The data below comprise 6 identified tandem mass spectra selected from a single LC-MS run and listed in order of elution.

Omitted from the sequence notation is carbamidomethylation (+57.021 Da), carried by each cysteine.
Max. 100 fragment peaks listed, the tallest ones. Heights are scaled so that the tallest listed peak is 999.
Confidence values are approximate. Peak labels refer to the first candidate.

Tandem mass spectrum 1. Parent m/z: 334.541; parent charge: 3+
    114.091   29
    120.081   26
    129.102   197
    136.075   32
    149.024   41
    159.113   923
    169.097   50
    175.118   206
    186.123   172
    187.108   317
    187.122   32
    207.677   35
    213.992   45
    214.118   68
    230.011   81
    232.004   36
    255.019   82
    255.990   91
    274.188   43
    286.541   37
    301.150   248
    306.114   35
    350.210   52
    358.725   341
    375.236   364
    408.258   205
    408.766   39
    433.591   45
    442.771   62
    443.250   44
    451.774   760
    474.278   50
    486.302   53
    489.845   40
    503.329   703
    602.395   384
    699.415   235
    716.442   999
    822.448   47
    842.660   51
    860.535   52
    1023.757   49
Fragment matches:
y1 175.118
y2 274.188
y3 375.236
y4 503.329
y5 602.395
y6 716.442
y6^2 358.725
y7^2 408.258
y8^2 451.774
b2 187.108
y4-17 486.302
y6-17 699.415
y6-17^2 350.210
y8-18^2 442.771
b2-18 169.097
a2 159.113
int. VN-28 186.123
int. VN 214.118
int. SVN 301.150
Likeliest peptide: VSVNVKTVR, very strong, 99%
Neutral mass: 1000.601 Da

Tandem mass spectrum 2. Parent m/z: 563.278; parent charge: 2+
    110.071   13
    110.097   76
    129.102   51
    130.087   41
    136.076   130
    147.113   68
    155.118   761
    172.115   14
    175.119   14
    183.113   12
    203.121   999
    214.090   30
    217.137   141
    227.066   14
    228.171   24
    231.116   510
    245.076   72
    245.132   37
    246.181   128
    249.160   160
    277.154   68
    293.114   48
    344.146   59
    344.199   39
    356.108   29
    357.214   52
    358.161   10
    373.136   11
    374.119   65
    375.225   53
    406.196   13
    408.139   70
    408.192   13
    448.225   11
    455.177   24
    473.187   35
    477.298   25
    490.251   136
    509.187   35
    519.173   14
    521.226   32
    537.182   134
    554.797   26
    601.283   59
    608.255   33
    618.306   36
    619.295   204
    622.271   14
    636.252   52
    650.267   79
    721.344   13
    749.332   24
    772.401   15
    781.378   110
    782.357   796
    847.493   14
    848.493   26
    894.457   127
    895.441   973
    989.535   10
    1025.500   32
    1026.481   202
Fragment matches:
y1 147.113
y2 246.181
y3 375.225
y4 490.251
y5 619.295
y6 782.357
y7 895.441
y7^2 448.225
y8 1026.481
b2 231.116
b3 344.199
y1-18 129.102
y1-17 130.087
y2-18 228.171
y3-18 357.214
y5-18 601.283
a2 203.121
int. MI-28 217.137
int. Q[+0.9840]D 245.076
int. MI 245.132
int. IY-28 249.160
int. IY 277.154
int. YQ[+0.9840] 293.114
int. DEV 344.146
int. Q[+0.9840]DE-18 356.108
int. Q[+0.9840]DE 374.119
int. IYQ[+0.9840] 406.196
int. YQ[+0.9840]D 408.139
int. Q[+0.9840]DEV 473.187
int. IYQ[+0.9840]D 521.226
int. YQ[+0.9840]DE 537.182
immonium Y 136.076
Likeliest peptide: VMIYQ[+0.9840]DEVK, very strong, 99%
Neutral mass: 1124.541 Da

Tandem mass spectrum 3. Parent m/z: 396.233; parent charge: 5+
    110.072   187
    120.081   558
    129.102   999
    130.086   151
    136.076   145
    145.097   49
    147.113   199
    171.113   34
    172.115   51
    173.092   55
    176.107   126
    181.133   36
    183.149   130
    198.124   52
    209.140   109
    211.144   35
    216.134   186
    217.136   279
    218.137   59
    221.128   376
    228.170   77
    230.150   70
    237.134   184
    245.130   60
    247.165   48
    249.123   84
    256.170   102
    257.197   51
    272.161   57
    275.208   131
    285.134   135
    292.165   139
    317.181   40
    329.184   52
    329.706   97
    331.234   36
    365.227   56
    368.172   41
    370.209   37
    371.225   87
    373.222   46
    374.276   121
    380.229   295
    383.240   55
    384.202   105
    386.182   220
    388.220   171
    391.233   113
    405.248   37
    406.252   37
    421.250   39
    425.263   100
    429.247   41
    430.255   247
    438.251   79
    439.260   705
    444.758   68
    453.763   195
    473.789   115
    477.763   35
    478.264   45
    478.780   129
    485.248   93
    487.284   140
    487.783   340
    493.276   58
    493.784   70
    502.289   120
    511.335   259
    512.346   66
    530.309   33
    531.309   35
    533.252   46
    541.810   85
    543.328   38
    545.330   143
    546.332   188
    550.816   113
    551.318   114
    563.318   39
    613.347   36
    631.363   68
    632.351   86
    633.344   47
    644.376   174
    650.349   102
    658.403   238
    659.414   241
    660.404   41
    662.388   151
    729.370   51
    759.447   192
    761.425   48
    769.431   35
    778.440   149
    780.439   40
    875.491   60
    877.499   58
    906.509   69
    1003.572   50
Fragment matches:
y1 147.113
y2 275.208
y3 374.276
y4 511.335
y4^2 256.170
y5 658.403
y5^2 329.706
y6 759.447
y6^2 380.229
y7^2 453.763
y8 1003.572
y8^2 502.289
y9^2 550.816
b2 216.134
b3 317.181
b4 388.220
b5 487.284
b6 650.349
b7 778.440
b8^2 439.260
b9^2 487.783
y1-18 129.102
y1-17 130.086
y2-18 257.197
y6-18^2 371.225
y7-18^2 444.758
y9-18^2 541.810
b2-18 198.124
b4-18 370.209
b7-17 761.425
b8-18^2 430.255
b9-18^2 478.780
int. TA-28 145.097
int. AV 171.113
int. TA 173.092
int. HV-28 209.140
int. FT-28 221.128
int. KV 228.170
int. KT 230.150
int. HV 237.134
int. PF 245.130
int. FT 249.123
int. TAV 272.161
int. FH 285.134
int. YK 292.165
int. HVK 365.227
int. TFH-18 368.172
int. FHV 384.202
int. TFH 386.182
int. VYK 391.233
int. TFHV 485.248
int. FTFH 533.252
int. PFTFHV 729.370
immonium H 110.072
immonium F 120.081
immonium Y 136.076
y9^2 13C 551.318
Likeliest peptide: SKTAVYKVPPFTFHVKK, very strong, 99%
Neutral mass: 1976.129 Da

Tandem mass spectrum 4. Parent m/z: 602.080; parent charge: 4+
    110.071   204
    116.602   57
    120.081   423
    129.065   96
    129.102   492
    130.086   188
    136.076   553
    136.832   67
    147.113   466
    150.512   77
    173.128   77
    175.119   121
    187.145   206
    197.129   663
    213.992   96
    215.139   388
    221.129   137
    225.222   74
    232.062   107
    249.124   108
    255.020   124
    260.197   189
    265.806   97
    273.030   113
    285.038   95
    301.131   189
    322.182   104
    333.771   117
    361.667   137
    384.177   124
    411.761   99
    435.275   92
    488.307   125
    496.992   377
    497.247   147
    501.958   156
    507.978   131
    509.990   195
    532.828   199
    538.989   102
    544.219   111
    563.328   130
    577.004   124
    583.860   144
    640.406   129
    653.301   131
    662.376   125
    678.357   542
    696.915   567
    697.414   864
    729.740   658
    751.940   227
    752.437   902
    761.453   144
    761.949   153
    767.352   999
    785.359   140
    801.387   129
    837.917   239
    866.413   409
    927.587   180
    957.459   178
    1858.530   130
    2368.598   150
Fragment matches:
y1 147.113
y2 260.197
y4 488.307
y8 927.587
y9^2 532.828
y12^2 696.915
b6 785.359
y1-18 129.102
y1-17 130.086
y13-18^2 751.940
y13-17^2 752.437
b5-18 653.301
b6-18 767.352
b6-18^2 384.177
b7-18 866.413
a2 215.139
immonium H 110.071
immonium Y 136.076
y12^2 13C 697.414
Likeliest peptide: EIYHQNVQNLTHLQVVEVLK picked at isotope +1, strong, 90%
Neutral mass: 2404.291 Da (M+1 peak)

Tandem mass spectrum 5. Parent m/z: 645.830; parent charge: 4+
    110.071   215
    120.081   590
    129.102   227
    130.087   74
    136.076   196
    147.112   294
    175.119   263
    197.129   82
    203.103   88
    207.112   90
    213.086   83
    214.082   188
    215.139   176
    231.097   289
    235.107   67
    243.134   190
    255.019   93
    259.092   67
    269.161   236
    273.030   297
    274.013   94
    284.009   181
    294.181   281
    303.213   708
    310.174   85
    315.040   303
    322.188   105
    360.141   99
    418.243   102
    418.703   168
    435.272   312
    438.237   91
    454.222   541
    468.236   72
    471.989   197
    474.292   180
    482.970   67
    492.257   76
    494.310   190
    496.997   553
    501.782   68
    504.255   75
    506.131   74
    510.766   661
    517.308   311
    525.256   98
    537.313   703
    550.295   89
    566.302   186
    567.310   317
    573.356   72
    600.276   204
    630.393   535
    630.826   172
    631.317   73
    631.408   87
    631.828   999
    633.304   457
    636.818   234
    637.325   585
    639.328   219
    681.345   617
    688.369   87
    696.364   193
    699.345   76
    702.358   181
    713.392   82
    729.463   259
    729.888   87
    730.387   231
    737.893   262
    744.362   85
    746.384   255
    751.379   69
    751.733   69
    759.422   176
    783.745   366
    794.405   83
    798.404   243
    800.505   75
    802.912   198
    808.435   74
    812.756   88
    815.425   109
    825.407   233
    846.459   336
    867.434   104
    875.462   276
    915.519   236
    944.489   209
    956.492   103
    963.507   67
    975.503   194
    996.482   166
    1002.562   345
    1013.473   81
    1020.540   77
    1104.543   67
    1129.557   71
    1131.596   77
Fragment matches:
y1 147.112
y4 474.292
y5 573.356
y7 759.422
y8 846.459
y9 975.503
y10 1104.543
b6 600.276
b7 699.345
b8^2 418.703
b9^2 454.222
b10^2 510.766
b11^2 567.310
b12^2 631.828
b13^2 688.369
y1-18 129.102
y1-17 130.087
y21-18^2 1131.596
b14-18^2 729.888
b14-17^2 730.387
b15-18^2 794.405
int. HAL 322.188
int. TEE 360.141
int. HALL 435.272
immonium H 110.071
Likeliest peptide: RGSSPDVHALLEITEESDAVLVDK, strong, 90%
Neutral mass: 2579.291 Da

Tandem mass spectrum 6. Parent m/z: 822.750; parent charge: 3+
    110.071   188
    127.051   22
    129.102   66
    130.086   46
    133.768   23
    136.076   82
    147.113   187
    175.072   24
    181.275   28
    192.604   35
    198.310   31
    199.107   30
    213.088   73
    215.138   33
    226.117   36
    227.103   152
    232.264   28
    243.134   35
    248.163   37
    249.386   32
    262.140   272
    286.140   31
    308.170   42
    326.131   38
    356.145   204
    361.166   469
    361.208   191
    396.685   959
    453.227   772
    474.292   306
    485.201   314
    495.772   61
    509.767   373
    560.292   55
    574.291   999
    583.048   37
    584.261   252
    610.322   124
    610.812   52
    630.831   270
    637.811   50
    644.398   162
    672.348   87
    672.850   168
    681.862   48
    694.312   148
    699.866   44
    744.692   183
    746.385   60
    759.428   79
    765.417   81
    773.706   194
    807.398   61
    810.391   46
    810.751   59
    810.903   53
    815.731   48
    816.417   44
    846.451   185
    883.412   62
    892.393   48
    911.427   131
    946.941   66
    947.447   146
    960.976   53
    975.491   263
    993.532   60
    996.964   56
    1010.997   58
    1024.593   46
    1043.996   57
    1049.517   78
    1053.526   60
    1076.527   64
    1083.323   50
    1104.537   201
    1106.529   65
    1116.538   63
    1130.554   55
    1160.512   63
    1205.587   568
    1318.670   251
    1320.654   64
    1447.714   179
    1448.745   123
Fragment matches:
y1 147.113
y2 262.140
y3 361.208
y4 474.292
y6 644.398
y7 759.428
y8 846.451
y9 975.491
y10 1104.537
y11 1205.587
y12 1318.670
y13 1447.714
b14^2 746.385
b15^2 810.903
b18^2 947.447
b19^2 996.964
b20^2 1053.526
y1-18 129.102
y1-17 130.086
b11-18 1130.554
b13-18^2 672.850
int. DAV 286.140
int. VHA 308.170
immonium H 110.071
Likeliest peptide: [+42.0106]-GSSPDVHALLEITEESDAVLVDK, very strong, 99%
Neutral mass: 2465.228 Da

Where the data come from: Source organism: Homo sapiens. The protease here was trypsin. The fragmentation method was HCD.